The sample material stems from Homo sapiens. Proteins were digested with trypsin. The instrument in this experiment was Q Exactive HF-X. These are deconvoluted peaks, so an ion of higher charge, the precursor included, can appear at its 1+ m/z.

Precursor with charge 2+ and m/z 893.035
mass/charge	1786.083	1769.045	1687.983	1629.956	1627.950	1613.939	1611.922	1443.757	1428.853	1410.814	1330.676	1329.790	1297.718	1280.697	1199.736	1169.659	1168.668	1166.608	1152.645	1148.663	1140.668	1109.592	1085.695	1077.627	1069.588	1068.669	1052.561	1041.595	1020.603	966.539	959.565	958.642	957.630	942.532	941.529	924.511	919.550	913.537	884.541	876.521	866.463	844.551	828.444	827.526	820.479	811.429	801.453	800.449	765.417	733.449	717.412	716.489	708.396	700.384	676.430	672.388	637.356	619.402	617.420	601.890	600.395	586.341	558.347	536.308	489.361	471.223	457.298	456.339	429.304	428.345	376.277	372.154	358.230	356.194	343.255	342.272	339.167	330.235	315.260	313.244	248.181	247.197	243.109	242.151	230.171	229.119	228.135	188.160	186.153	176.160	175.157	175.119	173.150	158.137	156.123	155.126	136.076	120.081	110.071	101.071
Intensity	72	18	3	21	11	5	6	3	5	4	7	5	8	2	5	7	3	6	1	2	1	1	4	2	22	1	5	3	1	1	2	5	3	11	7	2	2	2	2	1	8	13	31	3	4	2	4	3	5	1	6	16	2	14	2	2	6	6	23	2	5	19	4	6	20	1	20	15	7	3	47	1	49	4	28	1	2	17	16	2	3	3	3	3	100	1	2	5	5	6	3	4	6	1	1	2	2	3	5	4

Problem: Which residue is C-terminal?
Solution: K (lysine).

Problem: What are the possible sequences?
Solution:
  (tmt)-QVENQLQVQLK(tmt) | 99%

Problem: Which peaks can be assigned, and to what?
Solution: y1 at 376.277, y2 at 489.361, y3 at 617.420, y4 at 716.489, y5 at 844.551, y6 at 957.630, y7 at 1085.695, y8 at 1199.736, b1 at 358.230, b2 at 457.298, b3 at 586.341, b4 at 700.384, b5 at 828.444, b6 at 941.529, b7 at 1069.588, y3-NH3 at 600.395, y5-NH3 at 827.526, y7-NH3 at 1068.669, y10-NH3 at 1410.814, b7-NH3 at 1052.561, a1 at 330.235, a2 at 429.304, a3 at 558.347, a4 at 672.388, a5 at 800.449, a6 at 913.537, a7 at 1041.595, int. QV at 228.135, int. VE at 229.119, int. QL at 242.151, int. NQ at 243.109, int. NQL at 356.194, int. ENQ at 372.154, int. VENQ at 471.223, immonium Q at 101.071, intact tag at 230.171

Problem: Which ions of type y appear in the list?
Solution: y1, y2, y3, y4, y5, y6, y7 and y8.

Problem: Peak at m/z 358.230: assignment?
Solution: The peak at m/z 358.230 is b1: the first residue (Q), charge 1+.

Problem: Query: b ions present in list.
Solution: b1, b2, b3, b4, b5, b6 and b7.

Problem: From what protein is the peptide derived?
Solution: RING finger protein 214 (RNF214, Q8ND24), residues 249 to 259.